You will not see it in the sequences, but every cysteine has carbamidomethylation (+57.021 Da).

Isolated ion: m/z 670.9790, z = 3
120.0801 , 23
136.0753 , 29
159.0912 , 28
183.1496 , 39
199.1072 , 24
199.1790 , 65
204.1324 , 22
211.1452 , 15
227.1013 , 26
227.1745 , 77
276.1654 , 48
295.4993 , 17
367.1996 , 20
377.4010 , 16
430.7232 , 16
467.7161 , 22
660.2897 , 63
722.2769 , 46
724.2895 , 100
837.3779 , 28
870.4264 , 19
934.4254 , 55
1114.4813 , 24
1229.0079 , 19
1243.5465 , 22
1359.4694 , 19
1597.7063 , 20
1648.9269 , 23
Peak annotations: 120.0801 Imm-F | 183.1496 int(PI-CO) | 199.1072 int(EP-CO) | 199.1790 a2 | 211.1452 int(PI) | 227.1013 int(EP) | 227.1745 b2 | 276.1654 y2 | 467.7161 y8^2+ | 660.2897 y6-CH4SO | 722.2769 int(PFSQM[+15.9949]D) | 724.2895 y6 | 837.3779 y7 | 870.4264 y8-CH4SO | 934.4254 y8
Call: LLEPFSQM[+15.9949]DPIGM[+15.9949]EDTR (0.90)
Mods: oxidation on M8 and oxidation on M13; Error: +3.8 ppm; Matched intensity: 70%; Bonds covered: 5 of 16; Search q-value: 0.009; Taxon: Caenorhabditis elegans; Order not fixed by the main ion series: E3-D9, G12-D15, T16-R17

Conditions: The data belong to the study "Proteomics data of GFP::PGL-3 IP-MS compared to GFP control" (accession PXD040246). Sample origin: Caenorhabditis elegans. Conditions of this sample: material: embryos; treatment: heat stress (26 °C); extract: GFP-Trap immunoprecipitation. Proteins were cut into peptides with trypsin. The instrument was Orbitrap Exploris 480, and the fragmentation method was HCD.